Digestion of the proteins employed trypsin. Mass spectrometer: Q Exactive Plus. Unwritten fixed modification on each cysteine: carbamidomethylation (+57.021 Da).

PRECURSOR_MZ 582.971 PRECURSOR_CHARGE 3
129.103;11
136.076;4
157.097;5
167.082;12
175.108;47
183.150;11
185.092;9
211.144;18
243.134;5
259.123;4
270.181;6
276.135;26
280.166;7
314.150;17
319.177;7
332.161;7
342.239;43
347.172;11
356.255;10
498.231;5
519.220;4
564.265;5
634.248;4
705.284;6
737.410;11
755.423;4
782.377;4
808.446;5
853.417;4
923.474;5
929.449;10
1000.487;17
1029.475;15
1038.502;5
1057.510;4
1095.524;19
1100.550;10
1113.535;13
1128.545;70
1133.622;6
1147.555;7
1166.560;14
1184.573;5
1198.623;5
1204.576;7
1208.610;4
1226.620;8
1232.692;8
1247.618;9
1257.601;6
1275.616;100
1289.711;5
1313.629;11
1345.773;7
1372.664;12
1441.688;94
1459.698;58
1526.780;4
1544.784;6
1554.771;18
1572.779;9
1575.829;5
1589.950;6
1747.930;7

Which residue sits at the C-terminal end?
Glycine, symbol G.

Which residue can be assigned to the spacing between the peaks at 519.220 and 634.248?
Observed difference: 115.028. Matching residue: aspartate (D). Residue mass: 115.027.

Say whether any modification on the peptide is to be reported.
No, there is none to report.

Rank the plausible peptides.
AGFAGDDAPRAVFPSIVG
How sure: 99%
Close rivals: n/a

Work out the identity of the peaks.
157.097 [y(2)-H2O]; 167.082 [int. PS-H2O]; 175.108 [y(2)]; 185.092 [int. PS]; 270.181 [y(3)-H2O]; 276.135 [b(3)]; 314.150 [int. FPS-H2O]; 319.177 [a(4)]; 332.161 [int. FPS]; 347.172 [b(4)]; 519.220 [b(6)]; 634.248 [b(7)]; 705.284 [b(8)]; 1029.475 [b(11)]; 1100.550 [a(12)]; 1128.545 [b(12)]; 1247.618 [a(13)]; 1257.601 [b(13)-H2O]; 1275.616 [b(13)]; 1372.664 [b(14)]; 1441.688 [b(15)-H2O]; 1459.698 [b(15)]; 1544.784 [a(16)]; 1554.771 [b(16)-H2O]; 1572.779 [b(16)]